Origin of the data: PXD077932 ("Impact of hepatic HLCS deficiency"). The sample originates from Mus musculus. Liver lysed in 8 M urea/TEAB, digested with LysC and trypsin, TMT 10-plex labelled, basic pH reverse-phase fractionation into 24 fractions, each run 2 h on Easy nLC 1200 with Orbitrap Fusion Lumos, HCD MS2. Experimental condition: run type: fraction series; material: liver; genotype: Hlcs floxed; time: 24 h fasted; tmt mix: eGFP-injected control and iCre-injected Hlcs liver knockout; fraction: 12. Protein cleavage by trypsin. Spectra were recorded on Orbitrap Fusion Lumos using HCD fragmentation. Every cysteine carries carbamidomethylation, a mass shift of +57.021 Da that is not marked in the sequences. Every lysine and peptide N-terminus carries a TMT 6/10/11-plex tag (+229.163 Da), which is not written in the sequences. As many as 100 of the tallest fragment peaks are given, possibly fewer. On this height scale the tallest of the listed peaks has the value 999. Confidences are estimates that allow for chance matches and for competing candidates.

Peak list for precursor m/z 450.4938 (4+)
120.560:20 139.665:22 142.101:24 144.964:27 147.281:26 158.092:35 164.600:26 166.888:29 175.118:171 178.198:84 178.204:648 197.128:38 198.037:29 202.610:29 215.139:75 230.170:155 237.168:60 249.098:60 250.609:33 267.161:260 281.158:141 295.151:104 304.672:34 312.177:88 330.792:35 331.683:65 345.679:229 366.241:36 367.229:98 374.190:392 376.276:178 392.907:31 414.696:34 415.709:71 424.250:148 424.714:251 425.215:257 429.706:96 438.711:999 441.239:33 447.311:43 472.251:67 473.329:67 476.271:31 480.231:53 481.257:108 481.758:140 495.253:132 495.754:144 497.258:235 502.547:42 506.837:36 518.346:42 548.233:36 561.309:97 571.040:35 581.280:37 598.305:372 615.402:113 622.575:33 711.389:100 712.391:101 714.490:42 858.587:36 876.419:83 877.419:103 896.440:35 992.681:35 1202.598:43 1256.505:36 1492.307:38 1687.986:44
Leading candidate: HGHEGEIVITGQHR
Probability correct: 99%
Not ruled out: none
Calculated mass: 1797.9437 Da | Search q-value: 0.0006 | Species: Mus musculus | Precursor neutral mass: 1797.946 Da | Order not shown by the fragments: G11-Q12
Labelled peaks:
m/z 158.092: y1-NH3
m/z 175.118: y1
m/z 197.128: internal IT-H2O
m/z 215.139: internal IT
m/z 230.170: intact tag
m/z 281.158: b3 2+
m/z 295.151: y2-NH3
m/z 312.177: y2
m/z 345.679: b4 2+
m/z 367.229: b1
m/z 374.190: b5 2+
m/z 424.250: b2
m/z 429.706: b6-H2O 2+
m/z 438.711: b6 2+
m/z 480.231: y4-NH3
m/z 495.253: b7 2+
m/z 495.754: b7 2+ 13C
m/z 497.258: y4
m/z 561.309: b3
m/z 581.280: y5-NH3
m/z 598.305: y5
m/z 711.389: y6
m/z 876.419: b6